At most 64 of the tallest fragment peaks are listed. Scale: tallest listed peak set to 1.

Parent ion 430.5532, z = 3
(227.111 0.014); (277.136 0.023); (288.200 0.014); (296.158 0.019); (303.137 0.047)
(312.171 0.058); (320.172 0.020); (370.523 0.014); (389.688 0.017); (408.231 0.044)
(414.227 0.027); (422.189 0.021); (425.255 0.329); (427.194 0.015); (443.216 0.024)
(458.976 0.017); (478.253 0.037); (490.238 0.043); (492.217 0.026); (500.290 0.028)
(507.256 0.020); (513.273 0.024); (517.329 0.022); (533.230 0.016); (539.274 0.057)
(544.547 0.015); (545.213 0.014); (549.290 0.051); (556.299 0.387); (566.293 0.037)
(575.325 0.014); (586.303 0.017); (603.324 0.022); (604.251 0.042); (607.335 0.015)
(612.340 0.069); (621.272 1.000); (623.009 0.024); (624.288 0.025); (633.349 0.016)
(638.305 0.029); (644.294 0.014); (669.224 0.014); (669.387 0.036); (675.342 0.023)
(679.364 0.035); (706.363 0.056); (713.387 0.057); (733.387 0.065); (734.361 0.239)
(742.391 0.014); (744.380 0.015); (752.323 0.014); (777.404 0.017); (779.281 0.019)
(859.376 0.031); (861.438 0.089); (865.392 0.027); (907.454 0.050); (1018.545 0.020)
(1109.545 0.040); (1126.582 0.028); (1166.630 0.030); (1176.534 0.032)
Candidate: YRWDIMHRL
How sure: 0.99
Alternative assignments: nothing close
Modifications: none
Elemental formula: C59H88N18O13S
Calculated monoisotopic mass: 1288.6499 Da
Matched intensity: 65%
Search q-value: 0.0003
Source protein: Protein BEX2 (BEX2, Q9BXY8)
Position in protein: 65-73
Organism: Homo sapiens
Interpreted peaks: y2 at 288.20, b2-NH3 at 303.14, b2 at 320.17, y3-NH3 at 408.23, y3 at 425.26, a3 at 478.25, y4-NH3 at 539.27, y4 at 556.30, b4-NH3 at 604.25, b4 at 621.27, y5 at 669.39, a5 at 706.36, b5 at 734.36, b6 at 865.39, y8-NH3 at 1109.55, y8 at 1126.58

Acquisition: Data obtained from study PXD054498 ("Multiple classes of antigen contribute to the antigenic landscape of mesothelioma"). Taxonomy: Homo sapiens. Recorded for this sample: material: pleural effusion cells; clinical group: epithelioid malignant pleural mesothelioma; extract: HLA class I peptides (W6/32 immunoprecipitation). Peptides analyzed as is, no protease digest. The mass spectrometer used for acquisition was Bruker Daltonics timsTOF series.